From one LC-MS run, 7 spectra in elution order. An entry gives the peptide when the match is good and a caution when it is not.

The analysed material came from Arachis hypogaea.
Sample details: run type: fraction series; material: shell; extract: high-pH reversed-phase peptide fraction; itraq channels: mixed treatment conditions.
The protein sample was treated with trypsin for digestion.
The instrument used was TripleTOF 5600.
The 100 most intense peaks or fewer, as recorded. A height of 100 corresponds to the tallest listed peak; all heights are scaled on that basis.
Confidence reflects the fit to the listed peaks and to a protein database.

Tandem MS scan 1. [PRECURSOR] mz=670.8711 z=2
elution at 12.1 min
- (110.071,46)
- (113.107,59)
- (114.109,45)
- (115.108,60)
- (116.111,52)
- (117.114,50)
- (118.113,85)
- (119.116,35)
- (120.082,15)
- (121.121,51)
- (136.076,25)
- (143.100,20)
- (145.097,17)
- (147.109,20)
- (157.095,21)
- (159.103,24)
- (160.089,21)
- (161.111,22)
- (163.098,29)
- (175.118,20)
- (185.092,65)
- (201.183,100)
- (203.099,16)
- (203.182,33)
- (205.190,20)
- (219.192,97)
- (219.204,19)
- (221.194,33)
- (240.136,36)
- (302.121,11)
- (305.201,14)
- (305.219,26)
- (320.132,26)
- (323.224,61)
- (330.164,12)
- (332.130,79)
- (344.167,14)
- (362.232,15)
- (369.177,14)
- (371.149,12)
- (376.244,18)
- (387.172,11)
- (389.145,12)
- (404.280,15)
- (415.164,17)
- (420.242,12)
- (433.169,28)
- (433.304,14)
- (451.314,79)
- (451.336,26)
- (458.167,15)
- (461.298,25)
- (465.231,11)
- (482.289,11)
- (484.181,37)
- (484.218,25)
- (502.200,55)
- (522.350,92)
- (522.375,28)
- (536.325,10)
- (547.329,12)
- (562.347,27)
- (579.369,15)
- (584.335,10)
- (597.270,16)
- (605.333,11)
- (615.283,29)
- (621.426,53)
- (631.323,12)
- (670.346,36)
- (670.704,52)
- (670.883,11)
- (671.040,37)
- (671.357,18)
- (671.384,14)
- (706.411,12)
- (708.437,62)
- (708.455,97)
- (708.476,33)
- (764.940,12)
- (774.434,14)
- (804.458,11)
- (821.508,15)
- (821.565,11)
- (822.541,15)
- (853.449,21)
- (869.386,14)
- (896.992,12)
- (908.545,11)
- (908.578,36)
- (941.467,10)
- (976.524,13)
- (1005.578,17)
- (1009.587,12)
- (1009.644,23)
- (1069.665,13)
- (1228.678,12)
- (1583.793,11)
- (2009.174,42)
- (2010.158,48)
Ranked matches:
1) (+42.01)-AAM(+15.99)TSISVAK(+304.21) [80%]
2) none of these [20%]
What each peak is:
* 113.107 = reporter ion
* 114.109 = reporter ion
* 115.108 = reporter ion
* 116.111 = reporter ion
* 117.114 = reporter ion
* 118.113 = reporter ion
* 119.116 = reporter ion
* 121.121 = reporter ion
* 157.095 = a2
* 185.092 = b2
* 332.130 = b3
* 369.177 = b4-CH4SO
* 415.164 = b4-H2O
* 433.169 = b4
* 433.304 = y1-H2O
* 451.314 = y1
* 502.200 = b5-H2O
* 522.350 = y2
* 605.333 = y9-H2O++
* 615.283 = b6-H2O
* 621.426 = y3
* 708.455 = y4
* 908.578 = y6

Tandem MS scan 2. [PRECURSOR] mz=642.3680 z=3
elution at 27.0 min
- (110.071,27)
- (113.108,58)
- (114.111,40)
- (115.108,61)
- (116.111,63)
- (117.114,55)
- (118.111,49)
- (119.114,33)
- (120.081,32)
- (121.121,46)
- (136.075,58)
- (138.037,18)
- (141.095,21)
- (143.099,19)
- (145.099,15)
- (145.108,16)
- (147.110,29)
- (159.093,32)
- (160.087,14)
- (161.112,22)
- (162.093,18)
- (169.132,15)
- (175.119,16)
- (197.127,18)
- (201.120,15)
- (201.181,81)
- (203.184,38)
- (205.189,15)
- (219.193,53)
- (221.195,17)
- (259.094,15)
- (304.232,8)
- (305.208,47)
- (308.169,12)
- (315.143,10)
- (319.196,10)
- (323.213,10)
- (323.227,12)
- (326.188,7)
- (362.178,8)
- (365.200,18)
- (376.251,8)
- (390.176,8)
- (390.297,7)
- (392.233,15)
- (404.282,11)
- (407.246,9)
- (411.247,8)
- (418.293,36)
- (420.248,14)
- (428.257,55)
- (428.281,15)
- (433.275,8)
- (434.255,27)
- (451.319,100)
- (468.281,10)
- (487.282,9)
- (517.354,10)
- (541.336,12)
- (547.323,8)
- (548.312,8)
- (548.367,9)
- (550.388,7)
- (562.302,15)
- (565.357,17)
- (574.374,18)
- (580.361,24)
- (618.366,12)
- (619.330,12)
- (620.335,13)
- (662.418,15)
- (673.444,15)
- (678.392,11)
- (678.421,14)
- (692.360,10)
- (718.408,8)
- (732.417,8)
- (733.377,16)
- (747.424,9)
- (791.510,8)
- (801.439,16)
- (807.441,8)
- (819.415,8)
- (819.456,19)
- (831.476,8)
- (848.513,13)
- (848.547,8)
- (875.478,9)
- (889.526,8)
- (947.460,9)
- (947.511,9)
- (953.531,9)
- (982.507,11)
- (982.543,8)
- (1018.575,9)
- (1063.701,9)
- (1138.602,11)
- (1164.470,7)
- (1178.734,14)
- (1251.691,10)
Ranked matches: no peptide assigned

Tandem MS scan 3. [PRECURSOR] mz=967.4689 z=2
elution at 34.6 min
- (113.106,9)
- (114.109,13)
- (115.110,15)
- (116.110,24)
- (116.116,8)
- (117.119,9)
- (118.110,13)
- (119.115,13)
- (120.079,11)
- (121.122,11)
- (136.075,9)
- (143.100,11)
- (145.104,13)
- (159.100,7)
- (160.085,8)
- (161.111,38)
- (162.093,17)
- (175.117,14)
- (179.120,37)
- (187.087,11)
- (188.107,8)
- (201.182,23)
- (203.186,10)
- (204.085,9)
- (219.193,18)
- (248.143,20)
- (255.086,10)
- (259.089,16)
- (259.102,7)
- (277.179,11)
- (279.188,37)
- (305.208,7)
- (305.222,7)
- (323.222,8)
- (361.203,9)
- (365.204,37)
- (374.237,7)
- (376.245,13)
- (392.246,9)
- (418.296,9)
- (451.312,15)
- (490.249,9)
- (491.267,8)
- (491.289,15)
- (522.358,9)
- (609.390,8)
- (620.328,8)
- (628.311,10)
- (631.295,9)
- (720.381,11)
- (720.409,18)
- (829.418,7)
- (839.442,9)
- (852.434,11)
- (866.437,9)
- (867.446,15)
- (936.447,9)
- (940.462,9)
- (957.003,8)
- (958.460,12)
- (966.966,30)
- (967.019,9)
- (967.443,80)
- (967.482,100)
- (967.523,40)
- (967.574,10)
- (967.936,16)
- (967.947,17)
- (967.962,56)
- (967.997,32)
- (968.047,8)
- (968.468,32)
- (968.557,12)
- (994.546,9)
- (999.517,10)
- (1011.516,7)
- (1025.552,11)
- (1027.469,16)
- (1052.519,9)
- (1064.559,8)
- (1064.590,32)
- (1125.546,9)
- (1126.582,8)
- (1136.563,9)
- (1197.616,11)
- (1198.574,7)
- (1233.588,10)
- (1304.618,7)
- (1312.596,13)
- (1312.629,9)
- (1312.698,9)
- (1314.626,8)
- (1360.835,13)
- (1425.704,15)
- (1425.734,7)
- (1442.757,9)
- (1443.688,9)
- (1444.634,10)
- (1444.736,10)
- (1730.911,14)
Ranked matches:
1) (+304.21)-ADEQGYFTLDEWR [50%]
2) none of these [50%]
What each peak is:
* 113.106 = reporter ion
* 114.109 = reporter ion
* 115.110 = reporter ion
* 116.110 = reporter ion
* 116.116 = reporter ion
* 117.119 = reporter ion
* 118.110 = reporter ion
* 119.115 = reporter ion
* 121.122 = reporter ion
* 136.075 = immonium Y
* 175.117 = y1
* 361.203 = y2
* 376.245 = b1
* 490.249 = y3
* 491.267 = b2
* 620.328 = b3
* 958.460 = precursor-H2O++
* 1198.574 = b8-H2O
* 1312.629 = b9-NH3
* 1314.626 = y10
* 1443.688 = y11

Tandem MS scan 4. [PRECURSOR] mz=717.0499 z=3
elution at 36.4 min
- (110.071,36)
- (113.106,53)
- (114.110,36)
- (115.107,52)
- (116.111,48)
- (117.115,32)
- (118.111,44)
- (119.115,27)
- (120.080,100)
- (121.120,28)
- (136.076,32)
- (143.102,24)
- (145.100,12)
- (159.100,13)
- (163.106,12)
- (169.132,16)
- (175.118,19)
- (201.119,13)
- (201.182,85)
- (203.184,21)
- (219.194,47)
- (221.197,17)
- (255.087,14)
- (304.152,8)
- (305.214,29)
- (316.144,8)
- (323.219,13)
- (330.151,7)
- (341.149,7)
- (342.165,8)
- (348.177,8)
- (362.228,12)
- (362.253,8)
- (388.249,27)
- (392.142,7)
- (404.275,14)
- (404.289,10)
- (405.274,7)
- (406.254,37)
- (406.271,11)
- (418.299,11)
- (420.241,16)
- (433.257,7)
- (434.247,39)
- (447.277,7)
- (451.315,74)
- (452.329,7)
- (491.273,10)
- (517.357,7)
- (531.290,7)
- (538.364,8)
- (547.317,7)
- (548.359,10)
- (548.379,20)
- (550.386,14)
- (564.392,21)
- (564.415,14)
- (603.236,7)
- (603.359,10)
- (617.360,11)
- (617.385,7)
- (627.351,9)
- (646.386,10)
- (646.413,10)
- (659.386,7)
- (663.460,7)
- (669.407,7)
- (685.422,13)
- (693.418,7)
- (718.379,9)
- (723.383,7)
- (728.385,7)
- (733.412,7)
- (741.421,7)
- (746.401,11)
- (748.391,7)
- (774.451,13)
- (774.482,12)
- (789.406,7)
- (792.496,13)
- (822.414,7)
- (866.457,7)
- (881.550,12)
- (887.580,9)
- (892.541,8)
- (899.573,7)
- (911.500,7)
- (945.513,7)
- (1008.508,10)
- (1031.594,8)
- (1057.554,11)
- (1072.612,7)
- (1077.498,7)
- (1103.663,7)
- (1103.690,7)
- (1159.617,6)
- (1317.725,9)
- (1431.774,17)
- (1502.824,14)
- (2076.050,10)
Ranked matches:
1) (+304.21)-TPNEFDSFEDVLK(+304.21) [85%]
2) none of these [15%]
Molecular formula: C83[13C]14H149N21[15N]2O31
Calculated monoisotopic mass: 2148.1200 Da
Precursor error: +3.6 ppm
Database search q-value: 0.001
What each peak is:
* 113.106 = reporter ion
* 114.110 = reporter ion
* 115.107 = reporter ion
* 116.111 = reporter ion
* 117.115 = reporter ion
* 118.111 = reporter ion
* 119.115 = reporter ion
* 121.120 = reporter ion
* 406.254 = b1
* 451.315 = y1
* 564.392 = y2
* 617.360 = b3
* 663.460 = y3
* 728.385 = b4-H2O
* 746.401 = b4
* 1008.508 = b6
* 1077.498 = b7-H2O

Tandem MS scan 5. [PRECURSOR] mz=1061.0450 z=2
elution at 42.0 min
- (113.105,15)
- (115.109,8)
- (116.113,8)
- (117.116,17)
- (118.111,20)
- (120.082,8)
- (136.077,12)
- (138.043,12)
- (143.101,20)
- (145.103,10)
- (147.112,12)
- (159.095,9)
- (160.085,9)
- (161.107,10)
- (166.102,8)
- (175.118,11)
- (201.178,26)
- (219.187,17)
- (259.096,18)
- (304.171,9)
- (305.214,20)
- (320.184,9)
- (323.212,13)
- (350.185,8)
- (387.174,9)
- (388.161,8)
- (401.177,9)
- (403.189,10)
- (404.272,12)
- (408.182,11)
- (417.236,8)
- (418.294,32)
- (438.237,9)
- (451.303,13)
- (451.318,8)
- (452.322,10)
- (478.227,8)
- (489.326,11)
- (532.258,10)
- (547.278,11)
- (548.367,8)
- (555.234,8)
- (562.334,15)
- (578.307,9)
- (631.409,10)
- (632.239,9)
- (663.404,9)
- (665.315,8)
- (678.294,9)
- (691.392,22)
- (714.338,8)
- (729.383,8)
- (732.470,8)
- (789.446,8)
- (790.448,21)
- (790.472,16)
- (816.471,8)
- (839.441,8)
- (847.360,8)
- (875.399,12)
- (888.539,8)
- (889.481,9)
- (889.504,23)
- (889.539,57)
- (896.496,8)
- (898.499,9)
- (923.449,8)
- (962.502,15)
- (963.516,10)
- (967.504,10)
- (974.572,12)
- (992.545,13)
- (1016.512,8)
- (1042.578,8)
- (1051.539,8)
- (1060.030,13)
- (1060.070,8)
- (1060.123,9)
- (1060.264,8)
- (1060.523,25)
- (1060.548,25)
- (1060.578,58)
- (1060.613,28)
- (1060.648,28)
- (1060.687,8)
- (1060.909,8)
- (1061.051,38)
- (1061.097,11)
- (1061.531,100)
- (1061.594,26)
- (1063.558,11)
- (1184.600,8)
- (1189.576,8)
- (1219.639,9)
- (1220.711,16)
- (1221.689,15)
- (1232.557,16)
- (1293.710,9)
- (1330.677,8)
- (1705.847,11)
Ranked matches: no peptide assigned

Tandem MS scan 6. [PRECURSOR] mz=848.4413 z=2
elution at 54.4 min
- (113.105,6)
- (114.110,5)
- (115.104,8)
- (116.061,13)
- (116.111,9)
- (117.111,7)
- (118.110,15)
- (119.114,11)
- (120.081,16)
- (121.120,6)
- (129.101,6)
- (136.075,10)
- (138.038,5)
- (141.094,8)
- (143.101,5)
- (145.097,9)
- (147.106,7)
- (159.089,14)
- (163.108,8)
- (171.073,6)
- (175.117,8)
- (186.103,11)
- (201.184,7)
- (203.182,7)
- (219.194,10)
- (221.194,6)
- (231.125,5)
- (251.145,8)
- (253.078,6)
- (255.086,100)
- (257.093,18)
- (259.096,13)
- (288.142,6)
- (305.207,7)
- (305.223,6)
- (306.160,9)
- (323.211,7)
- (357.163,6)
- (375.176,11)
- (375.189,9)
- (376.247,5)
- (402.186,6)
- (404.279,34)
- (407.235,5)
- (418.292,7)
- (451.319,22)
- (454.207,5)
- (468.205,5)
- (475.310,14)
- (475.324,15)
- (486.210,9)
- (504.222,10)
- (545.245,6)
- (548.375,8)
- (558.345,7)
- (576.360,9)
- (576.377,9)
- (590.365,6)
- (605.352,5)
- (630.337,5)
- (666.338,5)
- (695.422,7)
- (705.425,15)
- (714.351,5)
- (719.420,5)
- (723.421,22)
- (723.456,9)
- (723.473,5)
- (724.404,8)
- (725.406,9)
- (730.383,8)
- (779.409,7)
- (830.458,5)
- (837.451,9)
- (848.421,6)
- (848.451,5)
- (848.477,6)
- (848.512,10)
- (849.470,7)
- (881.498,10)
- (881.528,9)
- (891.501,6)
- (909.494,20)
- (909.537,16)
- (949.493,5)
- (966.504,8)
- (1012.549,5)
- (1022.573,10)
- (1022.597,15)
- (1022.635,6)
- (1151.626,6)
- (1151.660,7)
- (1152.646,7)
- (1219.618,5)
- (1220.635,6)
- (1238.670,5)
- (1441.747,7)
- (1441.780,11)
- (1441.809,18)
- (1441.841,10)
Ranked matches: none found

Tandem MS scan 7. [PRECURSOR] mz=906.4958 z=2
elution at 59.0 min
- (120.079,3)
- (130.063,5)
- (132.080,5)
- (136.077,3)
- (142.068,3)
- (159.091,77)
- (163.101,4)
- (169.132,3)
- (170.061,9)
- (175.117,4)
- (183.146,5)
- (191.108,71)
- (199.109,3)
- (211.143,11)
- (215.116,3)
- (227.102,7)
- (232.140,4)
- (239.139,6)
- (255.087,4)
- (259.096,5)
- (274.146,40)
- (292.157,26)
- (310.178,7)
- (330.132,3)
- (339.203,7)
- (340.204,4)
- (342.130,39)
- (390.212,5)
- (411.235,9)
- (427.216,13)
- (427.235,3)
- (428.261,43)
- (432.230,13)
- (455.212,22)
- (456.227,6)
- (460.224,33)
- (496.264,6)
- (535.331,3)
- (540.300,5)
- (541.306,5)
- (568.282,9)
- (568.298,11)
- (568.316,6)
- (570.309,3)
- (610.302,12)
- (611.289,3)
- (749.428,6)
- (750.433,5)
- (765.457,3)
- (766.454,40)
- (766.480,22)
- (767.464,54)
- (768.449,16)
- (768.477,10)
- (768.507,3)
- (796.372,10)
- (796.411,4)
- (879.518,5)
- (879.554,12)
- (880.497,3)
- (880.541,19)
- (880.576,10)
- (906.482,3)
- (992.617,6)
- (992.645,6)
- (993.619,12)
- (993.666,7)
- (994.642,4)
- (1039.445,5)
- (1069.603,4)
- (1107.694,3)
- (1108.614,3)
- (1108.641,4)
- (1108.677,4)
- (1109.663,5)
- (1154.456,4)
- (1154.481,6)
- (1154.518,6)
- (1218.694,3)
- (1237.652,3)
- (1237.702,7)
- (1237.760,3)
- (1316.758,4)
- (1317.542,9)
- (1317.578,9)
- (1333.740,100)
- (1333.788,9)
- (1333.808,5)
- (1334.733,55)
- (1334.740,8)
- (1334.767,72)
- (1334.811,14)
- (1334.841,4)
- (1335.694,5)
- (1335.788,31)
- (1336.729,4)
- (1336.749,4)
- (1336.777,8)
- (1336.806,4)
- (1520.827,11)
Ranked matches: unknown